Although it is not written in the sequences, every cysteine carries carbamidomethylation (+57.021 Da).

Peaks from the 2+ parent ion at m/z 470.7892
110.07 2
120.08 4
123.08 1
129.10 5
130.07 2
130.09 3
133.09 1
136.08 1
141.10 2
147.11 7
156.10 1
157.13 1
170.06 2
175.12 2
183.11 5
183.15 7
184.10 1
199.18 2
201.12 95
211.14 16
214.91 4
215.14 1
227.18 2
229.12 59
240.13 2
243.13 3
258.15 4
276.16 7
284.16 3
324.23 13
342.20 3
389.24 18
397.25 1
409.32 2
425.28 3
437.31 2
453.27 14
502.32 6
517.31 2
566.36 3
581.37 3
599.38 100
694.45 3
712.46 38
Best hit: VELILEPK [60%]; else VELILPEK [15%]
These differ by one swap of neighbours.
What each peak is (top candidate): y1 147.11 | y5 599.38 | y6 712.46 | b2 229.12 | b3 342.20 | y1-H2O 129.10 | y1-NH3 130.09 | y5-H2O 581.37 | y6-H2O 694.45 | a2 201.12 | int. LI-CO 199.18 | int. EL-CO 215.14 | int. LI 227.18 | int. EL 243.13 | int. ILEP 453.27

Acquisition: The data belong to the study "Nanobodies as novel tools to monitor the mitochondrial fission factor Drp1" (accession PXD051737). Origin (species): Homo sapiens. Sample details: strain: HEK293; material: cell lysate pull-down (bound fraction); extract: nanotrap immunoprecipitation. For digestion, trypsin was used. The experiment used Q Exactive HF as its mass spectrometer. Fragment peaks have been charge-reduced to 1+ wherever their charge could be determined.